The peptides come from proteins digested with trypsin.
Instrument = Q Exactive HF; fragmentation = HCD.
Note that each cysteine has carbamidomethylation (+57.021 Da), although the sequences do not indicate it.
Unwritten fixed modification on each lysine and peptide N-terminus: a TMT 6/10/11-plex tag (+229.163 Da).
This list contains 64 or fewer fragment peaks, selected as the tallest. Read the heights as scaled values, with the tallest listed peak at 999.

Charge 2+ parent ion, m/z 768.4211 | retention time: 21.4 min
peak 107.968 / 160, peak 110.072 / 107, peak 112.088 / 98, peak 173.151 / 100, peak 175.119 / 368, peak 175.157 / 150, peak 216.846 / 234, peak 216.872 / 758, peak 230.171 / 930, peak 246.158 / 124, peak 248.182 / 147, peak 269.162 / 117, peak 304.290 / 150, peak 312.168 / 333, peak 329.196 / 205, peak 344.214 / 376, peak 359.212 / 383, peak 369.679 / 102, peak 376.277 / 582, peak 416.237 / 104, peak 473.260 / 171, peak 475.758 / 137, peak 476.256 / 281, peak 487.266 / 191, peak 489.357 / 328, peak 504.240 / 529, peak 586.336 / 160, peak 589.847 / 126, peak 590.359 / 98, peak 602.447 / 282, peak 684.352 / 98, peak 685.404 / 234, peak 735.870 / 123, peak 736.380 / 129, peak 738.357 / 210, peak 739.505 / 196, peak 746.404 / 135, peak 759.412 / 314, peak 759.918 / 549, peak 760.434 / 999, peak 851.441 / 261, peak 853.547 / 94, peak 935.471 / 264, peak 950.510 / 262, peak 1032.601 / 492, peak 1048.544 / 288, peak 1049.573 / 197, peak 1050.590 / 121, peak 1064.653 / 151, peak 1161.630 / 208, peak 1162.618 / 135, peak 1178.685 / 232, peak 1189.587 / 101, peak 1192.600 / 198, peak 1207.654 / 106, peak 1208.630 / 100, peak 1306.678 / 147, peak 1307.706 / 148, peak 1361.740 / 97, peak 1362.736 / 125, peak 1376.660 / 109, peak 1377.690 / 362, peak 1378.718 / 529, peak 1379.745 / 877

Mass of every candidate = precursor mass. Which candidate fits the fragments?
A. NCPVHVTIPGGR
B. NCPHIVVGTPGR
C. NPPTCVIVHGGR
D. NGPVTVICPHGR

B: NCPHIVVGTPGR. Matching the b and y ions to the spectrum gives 5 for A, 15 for B, 3 for C and 3 for D.

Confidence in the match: 99%
Peak annotations: 110.07 (Imm-H); 112.09 (Imm-R-NH3); 175.12 (y1); 230.17 (intact tag); 312.17 (y3-NH3); 329.20 (y3); 344.21 (b1); 475.76 (b6++); 476.26 (a2); 487.27 (y5); 504.24 (b2); 586.34 (y6); 685.40 (y7); 738.36 (b4); 759.41 (precursor-H2O++); 759.92 (precursor-NH3++); 851.44 (b5); 950.51 (b6); 1032.60 (y10); 1049.57 (b7); 1207.65 (b9); 1361.74 (b11); 1362.74 (b11 13C)
Probably co-isolated: EGGPNNHLLK (2+, m/z 768.95): 376.28 (y1); 416.24 (b2); 473.26 (b3); 602.45 (y3); 684.35 (b5); 739.51 (y4); 853.55 (y5); 1048.54 (b8); 1161.63 (b9); 1178.69 (y9)